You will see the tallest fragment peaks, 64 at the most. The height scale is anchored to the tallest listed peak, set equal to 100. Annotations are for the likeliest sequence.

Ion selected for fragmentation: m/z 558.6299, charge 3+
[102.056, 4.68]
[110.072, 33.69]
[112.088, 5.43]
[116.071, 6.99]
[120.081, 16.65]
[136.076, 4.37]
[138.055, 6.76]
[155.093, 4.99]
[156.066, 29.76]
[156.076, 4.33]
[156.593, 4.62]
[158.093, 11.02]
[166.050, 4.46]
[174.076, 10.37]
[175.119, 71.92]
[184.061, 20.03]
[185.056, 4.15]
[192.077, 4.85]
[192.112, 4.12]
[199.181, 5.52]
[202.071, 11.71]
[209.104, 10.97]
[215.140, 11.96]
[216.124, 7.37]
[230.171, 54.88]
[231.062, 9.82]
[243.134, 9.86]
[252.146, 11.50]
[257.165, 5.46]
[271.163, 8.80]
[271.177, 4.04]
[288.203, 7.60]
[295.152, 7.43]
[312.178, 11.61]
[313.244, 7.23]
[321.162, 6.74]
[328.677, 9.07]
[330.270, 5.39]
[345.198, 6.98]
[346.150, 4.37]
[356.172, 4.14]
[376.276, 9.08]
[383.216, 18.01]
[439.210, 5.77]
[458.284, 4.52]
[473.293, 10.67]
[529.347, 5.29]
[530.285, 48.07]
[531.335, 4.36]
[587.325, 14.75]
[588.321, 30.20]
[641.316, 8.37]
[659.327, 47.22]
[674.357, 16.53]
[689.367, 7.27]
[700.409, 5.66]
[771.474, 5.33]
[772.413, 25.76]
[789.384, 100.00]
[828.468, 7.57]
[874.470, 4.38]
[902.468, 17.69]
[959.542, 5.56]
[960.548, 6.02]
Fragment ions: 789.384 b4 | 175.119 y1 | 230.171 cleaved tag | 530.285 y4 | 659.327 y5 | 110.072 Imm-H | 772.413 y6 | 383.216 y3 | 902.468 b5 | 120.081 Imm-F | 674.357 b3 | 215.140 int. IE-CO | 312.178 y2 | 158.093 y1-NH3 | 209.104 int. AH | 243.134 int. IE | 231.062 int. DD | 328.677 b3-H2O(2+) | 271.163 b2-H2O(2+) | 641.316 y5-H2O | 295.152 y2-NH3 | 321.162 y5-H2O(2+) | 112.088 Imm-R-NH3 | 102.056 Imm-E | 156.593 y2(2+) | 874.470 a5 | 531.335 a2 | 356.172 int. FAH | 192.112 y3(2+)
Call: [TMT6plex]-TK[Succinyl]DDIIEFAHR
Certainty: 90%
Runners-up: nothing close
Calculated monoisotopic mass: 1672.8623 Da | Error: +3.3 ppm | Share of listed intensity explained: 67% | Bonds covered: 8 of 10 | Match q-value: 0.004 | Measured neutral mass: 1672.868 Da | Stretches of unproven order: T1-D3

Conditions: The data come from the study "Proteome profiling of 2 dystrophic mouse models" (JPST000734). Taxon: Mus musculus. Experimental condition: strain: C57BL/6 background; material: tibialis anterior muscle; health: mixed: healthy and Duchenne muscular dystrophy models; multiplexed genotypes: wild type, mdx, mdx52 (3 mice each); fraction: IEF fraction 37. Protease used: trypsin. Mass spectrometer Q Exactive, fragmentation HCD.